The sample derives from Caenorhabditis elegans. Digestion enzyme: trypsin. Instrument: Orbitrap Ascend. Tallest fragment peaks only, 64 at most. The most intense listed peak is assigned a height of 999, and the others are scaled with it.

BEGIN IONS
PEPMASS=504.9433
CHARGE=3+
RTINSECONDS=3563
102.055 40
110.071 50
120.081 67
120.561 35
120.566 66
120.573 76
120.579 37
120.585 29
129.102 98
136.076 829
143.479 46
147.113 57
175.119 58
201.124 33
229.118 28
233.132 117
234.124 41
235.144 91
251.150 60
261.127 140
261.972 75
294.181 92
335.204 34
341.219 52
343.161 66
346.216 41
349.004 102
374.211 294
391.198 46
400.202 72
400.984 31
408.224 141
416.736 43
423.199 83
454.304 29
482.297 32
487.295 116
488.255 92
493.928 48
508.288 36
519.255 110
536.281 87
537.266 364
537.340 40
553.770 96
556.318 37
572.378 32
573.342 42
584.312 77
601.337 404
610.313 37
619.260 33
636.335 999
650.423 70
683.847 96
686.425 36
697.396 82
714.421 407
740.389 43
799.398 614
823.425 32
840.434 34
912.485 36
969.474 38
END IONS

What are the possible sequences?
M(+15.99)IILNIYVENFK
Confidence: 0.99

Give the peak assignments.
147.113 [y1] | 294.181 [y2] | 408.224 [y3] | 537.266 [y4] | 636.335 [y5] | 799.398 [y6] | 400.202 [y6++] | 912.485 [y7] | 261.127 [b2] | 374.211 [b3] | 487.295 [b4] | 601.337 [b5] | 714.421 [b6] | 129.102 [y1-H2O] | 391.198 [y3-NH3] | 519.255 [y4-H2O] | 537.340 [b5-CH4SO] | 584.312 [b5-NH3] | 650.423 [b6-CH4SO] | 697.396 [b6-NH3] | 233.132 [a2] | 346.216 [a3] | 573.342 [a5] | 686.425 [a6] | 201.124 [internal VE-CO] | 229.118 [internal VE] | 341.219 [internal ILN] | 343.161 [internal VEN] | 454.304 [internal IILN] | 102.055 [E immonium] | 120.081 [F immonium] | 136.076 [Y immonium]